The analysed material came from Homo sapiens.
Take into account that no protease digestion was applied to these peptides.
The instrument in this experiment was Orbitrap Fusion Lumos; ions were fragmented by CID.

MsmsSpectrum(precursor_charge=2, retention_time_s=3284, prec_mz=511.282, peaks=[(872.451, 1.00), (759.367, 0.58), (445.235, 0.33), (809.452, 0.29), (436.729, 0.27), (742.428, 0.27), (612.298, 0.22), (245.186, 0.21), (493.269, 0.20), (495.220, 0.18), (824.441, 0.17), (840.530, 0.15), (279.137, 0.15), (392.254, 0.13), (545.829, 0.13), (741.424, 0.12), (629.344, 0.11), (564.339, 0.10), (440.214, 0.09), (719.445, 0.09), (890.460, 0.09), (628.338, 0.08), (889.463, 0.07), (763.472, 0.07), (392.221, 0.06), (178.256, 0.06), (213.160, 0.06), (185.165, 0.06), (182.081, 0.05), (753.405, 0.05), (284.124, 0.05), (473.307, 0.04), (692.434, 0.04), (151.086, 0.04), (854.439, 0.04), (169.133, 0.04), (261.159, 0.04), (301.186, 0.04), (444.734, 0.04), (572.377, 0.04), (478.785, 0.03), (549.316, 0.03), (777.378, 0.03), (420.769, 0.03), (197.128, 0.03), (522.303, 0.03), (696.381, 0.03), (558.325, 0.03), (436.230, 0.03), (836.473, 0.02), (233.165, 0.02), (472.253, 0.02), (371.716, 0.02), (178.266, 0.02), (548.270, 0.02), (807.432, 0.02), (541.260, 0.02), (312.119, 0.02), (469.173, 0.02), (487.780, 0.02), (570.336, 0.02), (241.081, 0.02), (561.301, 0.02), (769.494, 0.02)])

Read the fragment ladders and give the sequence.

The precursor m/z of 511.282 at charge 2+ translates to a neutral mass of 1020.549 Da.

y ions: C-terminus first, starting mass water plus a proton (19.018):
y2 245.186: +226.168 = a gap consistent with L/I + L/I
y3 392.254: +147.068 = F
y5 564.339: +172.085 = a gap (could be A + T, in either order)
y6 692.434: +128.095 = K
y7 763.472: +71.038 = A
Going from the last y ion to the whole peptide (MH+): 258.08 = a gap consistent with E + E

b ions read from the N-terminal end; the starting point is a proton (1.007):
b(n) 777.378: +776.371 = residues not identified by this step
b(n) 890.460: +113.082 = L/I
Taking water and the last b ion from MH+ leaves 113.09 = L/I

These singly charged ions give only part of the sequence: (258.08 Da)AK(172.085 Da)FLL. Read L as L or I.

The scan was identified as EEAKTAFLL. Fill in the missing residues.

The gap of 258.08 is EE, calculated 258.085.
The gap of 172.085 is TA, calculated 172.085.
Its calculated mass is 1020.549 Da, and the precursor gives 1020.549.

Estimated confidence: 0.99
Peak annotations:
245.19	y2
392.25	y3
564.34	y5
692.43	y6
763.47	y7
777.38	b7
890.46	b8
241.08	b2-H2O
312.12	b3-H2O
440.21	b4-H2O
541.26	b5-H2O
612.30	b6-H2O
759.37	b7-H2O
872.45	b8-H2O
436.73	b8-H2O²⁺
233.17	internal-FL-CO
261.16	internal-FL
301.19	internal-AKT
Likely interfering peptide: IVSSLRLAY (2+, m/z 511.30): y1 182.08, b2 213.16, y4 522.30, b7 769.49, y7 809.45, b8 840.53